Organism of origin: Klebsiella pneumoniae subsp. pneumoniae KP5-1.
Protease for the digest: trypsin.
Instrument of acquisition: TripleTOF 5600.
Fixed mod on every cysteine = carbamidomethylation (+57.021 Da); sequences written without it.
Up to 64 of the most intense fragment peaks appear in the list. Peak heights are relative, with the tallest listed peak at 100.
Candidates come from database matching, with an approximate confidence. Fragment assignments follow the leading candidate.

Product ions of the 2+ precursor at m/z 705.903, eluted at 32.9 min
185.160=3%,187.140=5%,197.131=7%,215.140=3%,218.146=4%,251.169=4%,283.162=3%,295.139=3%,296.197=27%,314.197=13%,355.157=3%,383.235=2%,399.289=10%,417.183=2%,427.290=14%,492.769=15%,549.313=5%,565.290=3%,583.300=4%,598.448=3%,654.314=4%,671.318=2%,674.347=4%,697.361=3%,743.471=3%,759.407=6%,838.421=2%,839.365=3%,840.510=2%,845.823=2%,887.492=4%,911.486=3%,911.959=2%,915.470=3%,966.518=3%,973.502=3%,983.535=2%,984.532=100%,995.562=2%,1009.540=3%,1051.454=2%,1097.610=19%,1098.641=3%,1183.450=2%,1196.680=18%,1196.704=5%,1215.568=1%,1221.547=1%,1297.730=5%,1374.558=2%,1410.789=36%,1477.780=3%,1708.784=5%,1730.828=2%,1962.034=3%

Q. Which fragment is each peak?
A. 187.140 a2, 197.131 b2-H2O, 215.140 b2, 218.146 y2, 296.197 b3-H2O, 314.197 b3, 355.157 PQE internal, 399.289 a4, 427.290 b4, 492.769 y9²⁺, 549.313 y10²⁺, 654.314 PQEVEA internal, 759.407 y7, 887.492 y8, 966.518 y9-H2O, 984.532 y9, 1009.540 b9, 1097.610 y10, 1196.680 y11, 1297.730 y12

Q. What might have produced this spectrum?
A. ITVLPQEVEALAK
Match confidence: 90%
Other candidates: -

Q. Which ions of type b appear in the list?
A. b2, b3, b4 and b9.

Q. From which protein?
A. Chaperone SurA (surA, A0A919LW02), residues 150 to 162; it is shared, with other genes numbering 3.

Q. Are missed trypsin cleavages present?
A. Zero.

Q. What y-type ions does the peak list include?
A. y2, y7, y8, y9, y10, y11 and y12.